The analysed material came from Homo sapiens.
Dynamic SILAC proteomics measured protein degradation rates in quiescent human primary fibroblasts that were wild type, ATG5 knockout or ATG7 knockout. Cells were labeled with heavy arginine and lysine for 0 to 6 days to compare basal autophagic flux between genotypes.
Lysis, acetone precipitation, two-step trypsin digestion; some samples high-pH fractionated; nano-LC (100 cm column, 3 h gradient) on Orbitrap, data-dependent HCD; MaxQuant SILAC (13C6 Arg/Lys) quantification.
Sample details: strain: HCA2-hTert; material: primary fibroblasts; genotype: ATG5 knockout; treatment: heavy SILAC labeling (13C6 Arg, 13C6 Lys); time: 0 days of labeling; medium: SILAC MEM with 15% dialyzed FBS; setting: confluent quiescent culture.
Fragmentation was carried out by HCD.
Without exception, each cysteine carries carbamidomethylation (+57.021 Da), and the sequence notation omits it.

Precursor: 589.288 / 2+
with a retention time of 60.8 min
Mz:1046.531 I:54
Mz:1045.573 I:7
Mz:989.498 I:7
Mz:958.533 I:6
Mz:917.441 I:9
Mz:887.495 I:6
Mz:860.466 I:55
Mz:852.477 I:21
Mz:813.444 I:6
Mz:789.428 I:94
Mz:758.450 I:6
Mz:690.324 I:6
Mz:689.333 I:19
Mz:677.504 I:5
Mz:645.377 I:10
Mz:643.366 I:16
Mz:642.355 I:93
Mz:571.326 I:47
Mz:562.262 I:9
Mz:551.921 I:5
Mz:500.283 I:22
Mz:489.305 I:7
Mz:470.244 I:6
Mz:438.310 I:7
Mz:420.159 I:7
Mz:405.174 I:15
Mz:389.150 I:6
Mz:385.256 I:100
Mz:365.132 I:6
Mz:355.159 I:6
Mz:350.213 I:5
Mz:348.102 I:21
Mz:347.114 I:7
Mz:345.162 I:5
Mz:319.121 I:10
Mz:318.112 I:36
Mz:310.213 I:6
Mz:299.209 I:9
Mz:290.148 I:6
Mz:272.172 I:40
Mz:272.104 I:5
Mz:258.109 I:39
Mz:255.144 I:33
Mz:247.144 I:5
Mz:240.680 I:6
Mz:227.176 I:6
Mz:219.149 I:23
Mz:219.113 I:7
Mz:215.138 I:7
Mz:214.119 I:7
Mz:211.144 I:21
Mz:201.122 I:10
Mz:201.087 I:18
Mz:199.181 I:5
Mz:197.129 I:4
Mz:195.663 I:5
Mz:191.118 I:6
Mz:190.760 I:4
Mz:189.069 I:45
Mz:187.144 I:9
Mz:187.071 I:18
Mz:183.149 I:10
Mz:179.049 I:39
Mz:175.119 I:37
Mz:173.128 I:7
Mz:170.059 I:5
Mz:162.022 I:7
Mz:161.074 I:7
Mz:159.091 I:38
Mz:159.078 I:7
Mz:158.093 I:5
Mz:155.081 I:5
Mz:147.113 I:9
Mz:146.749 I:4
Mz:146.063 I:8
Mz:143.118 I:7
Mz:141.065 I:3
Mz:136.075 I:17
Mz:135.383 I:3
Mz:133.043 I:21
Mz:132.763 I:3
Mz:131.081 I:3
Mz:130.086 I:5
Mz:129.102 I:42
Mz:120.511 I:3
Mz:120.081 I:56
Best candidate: MGEAFAADIPR
Match confidence: near certain, 99%
PTMs: none; Molecular formula: C51H80N14O16S; Calculated mass: 1176.5597 Da; Intensity explained: 61%; Cleavages seen: 10 of 10; Species: Homo sapiens; Neutral mass: 1176.561 Da; Residues the ladder does not order: none
Annotation: 175.12 (y_1), 272.17 (y_2), 385.26 (y_3), 500.28 (y_4), 571.33 (y_5), 642.36 (y_6), 789.43 (y_7), 860.47 (y_8), 989.50 (y_9), 1046.53 (y_10), 189.07 (b_2), 318.11 (b_3), 389.15 (b_4), 158.09 (y_1-NH3), 255.14 (y_2-NH3), 161.07 (a_2), 159.08 (internal-GE-CO), 183.15 (internal-IP-CO), 187.07 (internal-GE), 191.12 (internal-AF-CO), 201.09 (internal-EA), 211.14 (internal-IP), 219.11 (internal-AF), 258.11 (internal-GEA), 290.15 (internal-AFA), 405.17 (internal-GEAF), 120.08 (imm(F))